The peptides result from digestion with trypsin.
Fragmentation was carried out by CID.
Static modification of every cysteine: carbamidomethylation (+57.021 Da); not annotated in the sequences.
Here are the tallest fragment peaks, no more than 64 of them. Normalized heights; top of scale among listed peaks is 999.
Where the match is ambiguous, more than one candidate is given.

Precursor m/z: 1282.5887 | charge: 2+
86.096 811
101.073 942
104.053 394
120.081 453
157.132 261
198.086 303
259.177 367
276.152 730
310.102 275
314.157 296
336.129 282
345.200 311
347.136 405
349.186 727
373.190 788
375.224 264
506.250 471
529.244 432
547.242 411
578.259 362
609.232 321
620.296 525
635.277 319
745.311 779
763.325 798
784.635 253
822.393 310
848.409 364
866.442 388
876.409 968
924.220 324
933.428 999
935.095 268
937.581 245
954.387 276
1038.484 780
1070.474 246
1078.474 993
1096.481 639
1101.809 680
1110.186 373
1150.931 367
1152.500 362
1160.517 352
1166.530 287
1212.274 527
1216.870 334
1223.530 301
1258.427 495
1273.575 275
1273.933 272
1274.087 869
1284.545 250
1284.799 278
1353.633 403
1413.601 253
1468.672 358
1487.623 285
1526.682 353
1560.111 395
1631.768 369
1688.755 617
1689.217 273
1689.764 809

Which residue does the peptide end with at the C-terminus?
Lysine, K.

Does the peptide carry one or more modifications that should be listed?
The answer is no.

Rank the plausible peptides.
- IMQSSSEIGYDAMLGDFVNMVEK 99%

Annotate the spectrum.
- y2, 276.152
- y3, 375.224
- y5, 620.296
- y7, 866.442
- y9, 1038.484
- y12, 1353.633
- y13, 1468.672
- y14, 1631.768
- y15, 1688.755
- y21²⁺, 1160.517
- b3, 373.190
- b5, 547.242
- b7, 763.325
- b8, 876.409
- b9, 933.428
- b10, 1096.481
- b13, 1413.601
- b14, 1526.682
- b5-H2O, 529.244
- b7-H2O, 745.311
- b10-H2O, 1078.474
- a3, 345.200
- a8, 848.409
- parent-H2O²⁺, 1273.575
- parent-NH3²⁺, 1274.087
- internal MQS, 347.136
- immonium L/I, 86.096
- immonium M, 104.053
- immonium F, 120.081
- y15 isotope, 1689.764

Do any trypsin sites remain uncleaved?
The peptide contains none.

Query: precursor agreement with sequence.
Using the theoretical m/z of 1282.5895, one obtains an error of -0.6 ppm.

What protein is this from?
60 kDa heat shock protein, mitochondrial (HSPD1, A0A9L0S8L8), residues 508 to 530; the same sequence is also encoded elsewhere (other genes: 1).